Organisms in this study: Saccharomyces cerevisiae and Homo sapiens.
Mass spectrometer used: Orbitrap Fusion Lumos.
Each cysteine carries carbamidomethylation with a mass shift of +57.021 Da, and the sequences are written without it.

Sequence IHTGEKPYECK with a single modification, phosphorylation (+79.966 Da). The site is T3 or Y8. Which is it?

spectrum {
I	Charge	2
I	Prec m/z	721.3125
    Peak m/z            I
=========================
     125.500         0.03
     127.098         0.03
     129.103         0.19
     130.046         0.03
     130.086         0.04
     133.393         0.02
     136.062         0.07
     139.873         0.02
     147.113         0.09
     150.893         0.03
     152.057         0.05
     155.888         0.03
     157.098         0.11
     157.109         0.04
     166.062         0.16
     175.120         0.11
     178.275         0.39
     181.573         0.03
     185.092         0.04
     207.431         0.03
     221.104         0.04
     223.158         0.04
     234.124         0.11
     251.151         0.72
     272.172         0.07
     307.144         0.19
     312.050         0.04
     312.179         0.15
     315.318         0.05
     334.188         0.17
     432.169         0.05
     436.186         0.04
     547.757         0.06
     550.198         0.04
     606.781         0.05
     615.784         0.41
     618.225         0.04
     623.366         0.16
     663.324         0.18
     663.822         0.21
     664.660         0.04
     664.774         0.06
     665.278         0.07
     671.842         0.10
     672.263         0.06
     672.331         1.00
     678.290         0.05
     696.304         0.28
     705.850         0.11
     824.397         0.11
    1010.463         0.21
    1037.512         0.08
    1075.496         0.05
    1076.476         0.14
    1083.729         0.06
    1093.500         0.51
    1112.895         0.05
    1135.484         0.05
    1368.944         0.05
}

The observation of y5+ at 696.304, y6+ at 824.397 and y8+ at 1010.463 is consistent with T3 and inconsistent with Y8. The answer is T3, corresponding to IHT[+79.9663]GEKPYECK.

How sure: 99%
Peaks accounted for: 672.33: p-H3PO4++; 251.15: b2+; 1093.50: y9-H3PO4+; 615.78: y10-H3PO4++; 696.30: y5+; 1010.46: y8+; 129.10: y1-H2O+; 307.14: y2+; 334.19: b3-H3PO4+; 824.40: y6+; 147.11: y1+; 1037.51: b9-H3PO4+; 665.28: y10++ M+1; 664.77: y10++; 432.17: b3+; 1135.48: b9+; 678.29: y5-H2O+; 223.16: a2+; 436.19: y3+; 130.09: y1-NH3+; 550.20: internal-PYEC; 618.23: b5+